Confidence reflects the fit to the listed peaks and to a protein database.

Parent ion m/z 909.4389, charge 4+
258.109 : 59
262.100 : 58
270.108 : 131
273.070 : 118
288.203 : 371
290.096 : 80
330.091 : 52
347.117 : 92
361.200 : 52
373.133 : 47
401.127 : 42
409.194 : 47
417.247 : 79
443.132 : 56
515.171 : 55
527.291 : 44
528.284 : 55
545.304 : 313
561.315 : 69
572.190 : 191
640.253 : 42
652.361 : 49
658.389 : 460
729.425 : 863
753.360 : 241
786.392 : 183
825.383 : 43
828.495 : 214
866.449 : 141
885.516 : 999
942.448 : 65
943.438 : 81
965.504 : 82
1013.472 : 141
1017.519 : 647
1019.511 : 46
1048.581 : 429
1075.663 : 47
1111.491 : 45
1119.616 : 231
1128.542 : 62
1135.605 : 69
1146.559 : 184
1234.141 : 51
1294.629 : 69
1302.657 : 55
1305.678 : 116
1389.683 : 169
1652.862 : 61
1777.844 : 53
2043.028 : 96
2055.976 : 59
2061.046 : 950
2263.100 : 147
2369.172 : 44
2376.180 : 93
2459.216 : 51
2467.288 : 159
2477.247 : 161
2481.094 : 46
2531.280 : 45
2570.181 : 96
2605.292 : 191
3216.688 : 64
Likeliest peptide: WCGANGIDNVQTLSDHRDLSFGEAYGVAIQELR 99%
Modifications: none
Backbone bonds with an ion: 18 of 32
Order not fixed by the main ion series: W1-C2, A4-V10, S14-D15, H16-D18, L19-F21, G22-E23, L32-R33
Fragment annotation:
| m/z | ion |
|---|---|
| 288.203 | y2 |
| 417.247 | y3 |
| 545.304 | y4 |
| 658.389 | y5 |
| 729.425 | y6 |
| 828.495 | y7 |
| 885.516 | y8 |
| 1048.581 | y9 |
| 1119.616 | y10 |
| 1305.678 | y12 |
| 1652.862 | y15 |
| 2061.046 | y18 |
| 2263.100 | y20 |
| 2376.180 | y21 |
| 2477.247 | y22 |
| 2605.292 | y23 |
| 290.096 | b2 |
| 347.117 | b3 |
| 527.291 | y4-H2O |
| 2043.028 | y18-H2O |
| 2459.216 | y22-H2O |
| 1294.629 | y23-NH3++ |
| 515.171 | b5-NH3 |
| 572.190 | b6-NH3 |
| 262.100 | a2 |
| 258.109 | int. QE |
| 409.194 | int. DHR |

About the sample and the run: The sample derives from Priestia megaterium NBRC 15308 = ATCC 14581. Recorded for this sample: strain: NBRC 15308 (ATCC 14581). Proteins were subjected to digestion with trypsin. Source instrument: Q Exactive.